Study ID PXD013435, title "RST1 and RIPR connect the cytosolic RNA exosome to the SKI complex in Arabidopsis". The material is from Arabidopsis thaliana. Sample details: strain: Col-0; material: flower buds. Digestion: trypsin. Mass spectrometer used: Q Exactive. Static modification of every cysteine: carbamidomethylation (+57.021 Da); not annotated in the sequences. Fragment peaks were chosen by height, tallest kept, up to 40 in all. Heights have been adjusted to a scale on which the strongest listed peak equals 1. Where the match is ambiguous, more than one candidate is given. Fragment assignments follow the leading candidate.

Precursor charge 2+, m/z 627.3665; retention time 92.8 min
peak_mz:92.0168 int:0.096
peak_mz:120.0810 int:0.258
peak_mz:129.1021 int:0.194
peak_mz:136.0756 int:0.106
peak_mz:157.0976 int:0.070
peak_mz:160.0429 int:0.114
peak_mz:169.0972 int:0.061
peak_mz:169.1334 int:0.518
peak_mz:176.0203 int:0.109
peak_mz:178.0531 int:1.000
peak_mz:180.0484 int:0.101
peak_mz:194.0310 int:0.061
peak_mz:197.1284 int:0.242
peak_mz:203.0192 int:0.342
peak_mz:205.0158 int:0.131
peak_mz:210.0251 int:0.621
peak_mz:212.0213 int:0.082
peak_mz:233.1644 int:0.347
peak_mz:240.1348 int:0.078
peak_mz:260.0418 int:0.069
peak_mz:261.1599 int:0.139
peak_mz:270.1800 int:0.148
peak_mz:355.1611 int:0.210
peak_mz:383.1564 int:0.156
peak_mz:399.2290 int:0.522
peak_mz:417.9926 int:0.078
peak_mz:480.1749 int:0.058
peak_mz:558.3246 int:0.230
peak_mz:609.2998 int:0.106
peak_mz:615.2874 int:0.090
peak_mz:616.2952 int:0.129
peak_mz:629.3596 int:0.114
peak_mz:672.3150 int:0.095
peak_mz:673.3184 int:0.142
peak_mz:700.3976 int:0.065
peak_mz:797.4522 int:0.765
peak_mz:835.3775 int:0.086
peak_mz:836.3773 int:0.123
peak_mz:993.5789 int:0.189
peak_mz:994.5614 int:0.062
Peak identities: 120.0810: imm. F | 129.1021: y1-H2O | 233.1644: a2 | 240.1348: PAA internal | 261.1599: b2 | 399.2290: y8++ | 558.3246: y5 | 629.3596: y6 | 700.3976: y7 | 797.4522: y8 | 993.5789: b10
Possible identities: {"FIPVPAAPISNK": "secure, 99%"}
Elemental formula: C60H96N14O15
Calculated monoisotopic mass: 1252.7180 Da
Mass error: +0.4 ppm
Explained intensity: 36%
Measured neutral mass: 1252.718 Da
Residues whose order the peaks leave open: F1-I2, P3-V4, P8-S10, N11-K12